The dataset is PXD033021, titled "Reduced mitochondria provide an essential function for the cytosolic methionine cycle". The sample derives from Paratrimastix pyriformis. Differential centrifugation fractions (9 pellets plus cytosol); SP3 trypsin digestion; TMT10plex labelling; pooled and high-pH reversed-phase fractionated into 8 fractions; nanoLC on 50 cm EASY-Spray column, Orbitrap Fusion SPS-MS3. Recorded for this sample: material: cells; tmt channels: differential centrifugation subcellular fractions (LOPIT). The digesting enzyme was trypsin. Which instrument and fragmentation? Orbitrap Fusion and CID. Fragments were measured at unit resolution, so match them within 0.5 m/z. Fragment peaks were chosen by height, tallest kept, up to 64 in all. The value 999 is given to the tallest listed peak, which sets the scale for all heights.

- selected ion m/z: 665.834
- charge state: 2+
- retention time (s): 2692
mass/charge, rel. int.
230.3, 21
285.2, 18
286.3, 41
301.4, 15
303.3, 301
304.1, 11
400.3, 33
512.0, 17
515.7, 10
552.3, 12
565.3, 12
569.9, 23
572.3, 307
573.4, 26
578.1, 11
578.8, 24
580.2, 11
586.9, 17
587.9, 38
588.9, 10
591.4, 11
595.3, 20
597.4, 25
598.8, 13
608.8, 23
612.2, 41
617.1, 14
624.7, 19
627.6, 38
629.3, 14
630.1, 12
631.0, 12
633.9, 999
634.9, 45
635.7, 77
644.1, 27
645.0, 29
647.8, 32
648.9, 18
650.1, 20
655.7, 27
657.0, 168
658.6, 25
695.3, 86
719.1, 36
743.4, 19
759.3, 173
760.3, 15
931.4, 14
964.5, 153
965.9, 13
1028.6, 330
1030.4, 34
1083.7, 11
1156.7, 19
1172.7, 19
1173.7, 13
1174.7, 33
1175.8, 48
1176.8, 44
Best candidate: [TMT6plex]-AVGDM[Oxidation]PPDQR
Estimated confidence: 99%
Other possibilities: none in contention
Elemental formula: C52[13C]4H92N15[15N]O19S
Calculated monoisotopic mass: 1329.6550 Da
Matched intensity: 39%
Taxon: Paratrimastix pyriformis
Observed mass: 1329.653 Da
Order not fixed by the main ion series: G3-D4, P6-D8, Q9-R10
Peak assignments:
| m/z | ion |
|---|---|
| 303.3 | y(2) |
| 612.2 | y(5) |
| 759.3 | y(6) |
| 1030.4 | y(9) |
| 400.3 | b(2) |
| 572.3 | b(4) |
| 1028.6 | b(8) |
| 595.3 | y(5)-NH3 |
| 657.0 | prec-H2O 2+ |
| 573.4 | b(4) isotope |
| 760.3 | y(6) isotope |